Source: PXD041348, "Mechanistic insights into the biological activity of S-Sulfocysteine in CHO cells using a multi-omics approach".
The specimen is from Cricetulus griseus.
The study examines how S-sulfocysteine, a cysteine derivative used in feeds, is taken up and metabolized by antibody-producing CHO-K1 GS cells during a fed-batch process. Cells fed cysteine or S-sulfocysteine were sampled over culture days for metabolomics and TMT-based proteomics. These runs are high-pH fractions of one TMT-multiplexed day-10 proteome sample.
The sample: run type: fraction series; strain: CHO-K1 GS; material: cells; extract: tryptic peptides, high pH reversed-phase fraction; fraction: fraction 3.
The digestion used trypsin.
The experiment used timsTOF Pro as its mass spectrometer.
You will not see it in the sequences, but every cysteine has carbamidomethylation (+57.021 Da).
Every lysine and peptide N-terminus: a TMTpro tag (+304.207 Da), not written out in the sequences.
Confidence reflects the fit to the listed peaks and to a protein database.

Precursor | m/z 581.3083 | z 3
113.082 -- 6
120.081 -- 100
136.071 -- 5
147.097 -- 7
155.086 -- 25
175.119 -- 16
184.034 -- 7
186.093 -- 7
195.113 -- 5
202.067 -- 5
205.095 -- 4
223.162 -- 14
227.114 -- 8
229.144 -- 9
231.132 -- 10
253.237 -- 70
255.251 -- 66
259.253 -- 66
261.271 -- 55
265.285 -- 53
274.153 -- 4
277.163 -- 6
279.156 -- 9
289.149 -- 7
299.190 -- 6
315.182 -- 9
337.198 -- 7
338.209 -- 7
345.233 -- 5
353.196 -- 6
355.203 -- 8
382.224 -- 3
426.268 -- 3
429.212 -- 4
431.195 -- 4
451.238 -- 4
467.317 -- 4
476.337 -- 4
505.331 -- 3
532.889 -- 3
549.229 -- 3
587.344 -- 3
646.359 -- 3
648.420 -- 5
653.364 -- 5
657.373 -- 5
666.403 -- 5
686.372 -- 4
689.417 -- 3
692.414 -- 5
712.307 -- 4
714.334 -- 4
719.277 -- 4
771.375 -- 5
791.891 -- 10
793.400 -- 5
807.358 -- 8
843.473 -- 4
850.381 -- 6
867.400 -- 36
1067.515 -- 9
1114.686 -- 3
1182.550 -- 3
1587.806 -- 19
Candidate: RVDSIPGFEFDR (prob. 90%)
Modifications: only the fixed ones
Elemental formula: C72[13C]7H121N19[15N]2O23
Monoisotopic mass: 1740.9120 Da
Precursor error: -5.1 ppm
Share of listed intensity explained: 24%
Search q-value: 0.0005
Order not fixed by the main ion series: R1-V2, S4-I5, P6-E9, F10-D11
What each peak is:
175.119: y1
867.400: y7
1067.515: y9
1182.550: y10
338.209: b3^2
653.364: b9^2
549.229: y4-NH3
850.381: y7-NH3
431.195: int PGFE
120.081: imm F